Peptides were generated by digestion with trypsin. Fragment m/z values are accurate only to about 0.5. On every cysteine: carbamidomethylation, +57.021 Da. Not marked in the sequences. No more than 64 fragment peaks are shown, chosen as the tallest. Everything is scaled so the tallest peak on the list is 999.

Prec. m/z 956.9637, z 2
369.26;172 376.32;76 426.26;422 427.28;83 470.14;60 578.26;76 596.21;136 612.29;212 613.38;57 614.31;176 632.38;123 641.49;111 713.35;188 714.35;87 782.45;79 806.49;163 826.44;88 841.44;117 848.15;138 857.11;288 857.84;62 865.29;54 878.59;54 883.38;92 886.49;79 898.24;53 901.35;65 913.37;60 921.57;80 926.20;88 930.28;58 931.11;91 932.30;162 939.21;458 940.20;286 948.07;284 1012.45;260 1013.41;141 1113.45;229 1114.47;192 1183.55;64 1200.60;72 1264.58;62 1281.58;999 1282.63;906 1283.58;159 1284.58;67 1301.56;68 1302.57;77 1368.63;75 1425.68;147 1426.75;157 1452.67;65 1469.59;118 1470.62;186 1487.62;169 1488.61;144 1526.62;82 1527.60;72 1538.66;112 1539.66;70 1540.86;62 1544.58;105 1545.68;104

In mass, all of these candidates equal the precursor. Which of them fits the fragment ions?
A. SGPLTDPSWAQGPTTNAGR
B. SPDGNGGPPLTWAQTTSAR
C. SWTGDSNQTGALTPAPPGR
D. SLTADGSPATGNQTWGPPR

The answer is D.

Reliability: very strong
Fragment matches:
ion	m/z
y3	369.26
y4	426.26
y5	612.29
y6	713.35
y7	841.44
y9	1012.45
y10	1113.45
y12	1281.58
y12++	641.49
y13	1368.63
y14	1425.68
y16++	806.49
y17++	857.11
y18++	913.37
b10	901.35
b13	1200.60
b14	1301.56
b15	1487.62
b16	1544.58
y12-NH3	1264.58
b5-H2O	470.14
b7-H2O	614.31
b9-H2O	782.45
b10-H2O	883.38
b13-NH3	1183.55
b15-H2O	1469.59
b15-NH3	1470.62
b16-H2O	1526.62
b7 or y12-H2O++	632.38
prec-H2O++	948.07
y4 isotope	427.28
y5 isotope	613.38
y6 isotope	714.35
y9 isotope	1013.41
y10 isotope	1114.47
y12 isotope	1282.63
y14 isotope	1426.75
b15 isotope	1488.61
b16 isotope	1545.68